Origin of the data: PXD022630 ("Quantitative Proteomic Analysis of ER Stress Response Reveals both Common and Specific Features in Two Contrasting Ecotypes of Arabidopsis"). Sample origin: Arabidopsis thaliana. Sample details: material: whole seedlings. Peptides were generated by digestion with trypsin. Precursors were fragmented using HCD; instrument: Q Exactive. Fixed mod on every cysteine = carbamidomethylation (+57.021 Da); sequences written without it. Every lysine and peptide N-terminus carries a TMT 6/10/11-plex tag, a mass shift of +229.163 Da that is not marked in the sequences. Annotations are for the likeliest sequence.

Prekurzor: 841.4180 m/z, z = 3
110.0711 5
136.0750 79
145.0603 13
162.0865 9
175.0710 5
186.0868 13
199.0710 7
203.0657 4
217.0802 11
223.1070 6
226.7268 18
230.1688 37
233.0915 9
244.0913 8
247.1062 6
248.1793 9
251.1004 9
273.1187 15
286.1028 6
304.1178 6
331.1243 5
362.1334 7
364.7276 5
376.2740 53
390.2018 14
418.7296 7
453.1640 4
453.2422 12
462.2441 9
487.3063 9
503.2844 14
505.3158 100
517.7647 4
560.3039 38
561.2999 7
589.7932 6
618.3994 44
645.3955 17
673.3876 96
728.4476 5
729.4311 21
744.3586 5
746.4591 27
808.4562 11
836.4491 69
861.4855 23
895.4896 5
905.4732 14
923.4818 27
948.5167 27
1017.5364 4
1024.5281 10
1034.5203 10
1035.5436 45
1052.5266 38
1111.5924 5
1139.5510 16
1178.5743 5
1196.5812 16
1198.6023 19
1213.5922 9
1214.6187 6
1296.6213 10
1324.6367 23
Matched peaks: Imm-Y = 136.0750 | int(SG) = 145.0603 | int(SS) = 175.0710 | int(GQ) = 186.0868 | int(SE-18) = 199.0710 | int(SD) = 203.0657 | int(SE) = 217.0802 | int(YS-28) = 223.1070 | tag ion = 230.1688 | int(YS-18) = 233.0915 | int(DQ) = 244.0913 | int(YS) = 251.1004 | int(SGQ) = 273.1187 | int(SES-18) = 286.1028 | int(SES) = 304.1178 | int(SDQ) = 331.1243 | y_4-18(2+) = 364.7276 | y_1 = 376.2740 | b_1 = 390.2018 | int(YSSD) = 453.1640 | y_2-18 = 487.3063 | b_2 = 503.2844 | y_2 = 505.3158 | b_3 = 560.3039 | b_3 iso1 = 561.2999 | y_3 = 618.3994 | a_4 = 645.3955 | b_4 = 673.3876 | y_4-18 = 728.4476 | y_4-17 = 729.4311 | y_4 = 746.4591 | a_5 = 808.4562 | b_5 = 836.4491 | y_5 = 861.4855 | a_6 = 895.4896 | b_6-18 = 905.4732 | b_6 = 923.4818 | y_6 = 948.5167 | y_7-18 = 1017.5364 | a_7 = 1024.5281 | b_7-18 = 1034.5203 | y_7 = 1035.5436 | b_7 = 1052.5266 | b_8 = 1139.5510 | b_9-18 = 1178.5743 | b_9 = 1196.5812 | y_8 = 1198.6023 | b_10 = 1324.6367
Putative IDs:
- CLGLYSESGQYSSDQIEK [0.99]
Modifications: only the fixed ones
Chemical formula: C103[13C]8H174N24[15N]2O38S
Monoisotopic mass: 2521.2412 Da
Observed mass: 2521.232 Da
Order not fixed by the main ion series: none